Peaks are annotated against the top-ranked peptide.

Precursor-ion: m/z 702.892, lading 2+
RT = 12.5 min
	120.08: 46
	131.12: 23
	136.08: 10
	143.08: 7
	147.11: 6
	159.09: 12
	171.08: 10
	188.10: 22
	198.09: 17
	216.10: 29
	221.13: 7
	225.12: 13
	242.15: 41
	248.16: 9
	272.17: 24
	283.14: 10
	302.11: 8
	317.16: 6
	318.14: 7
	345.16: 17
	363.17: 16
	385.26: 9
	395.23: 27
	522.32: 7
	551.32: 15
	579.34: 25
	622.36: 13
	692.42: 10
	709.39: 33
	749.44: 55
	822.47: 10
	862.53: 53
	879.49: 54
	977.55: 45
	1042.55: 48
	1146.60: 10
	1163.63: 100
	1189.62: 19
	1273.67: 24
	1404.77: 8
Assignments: 272.17 is y2 | 385.26 is y3 | 522.32 is y4 | 579.34 is y5 | 692.42 is y6 | 749.44 is y7 | 862.53 is y8 | 977.55 is y9 | 1163.63 is y10 | 242.15 is b2 | 1146.60 is y10-NH3 | 1273.67 is y11-H2O | 225.12 is b2-NH3 | 1404.77 is precursor | 302.11 is internal WD | 159.09 is W immonium
Rank 1: LQWDLGLGHLPR
Conf.: 0.99
Mods: none | Molecular formula: C65H101N19O16 | Share of listed intensity explained: 49% | Bond coverage: 9 of 11 | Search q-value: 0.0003 | Measured neutral mass: 1403.769 Da

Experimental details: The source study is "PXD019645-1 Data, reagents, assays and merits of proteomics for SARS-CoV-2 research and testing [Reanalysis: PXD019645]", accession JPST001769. The peptides come from proteins digested with trypsin. Mass spectrometer: Orbitrap Fusion Lumos.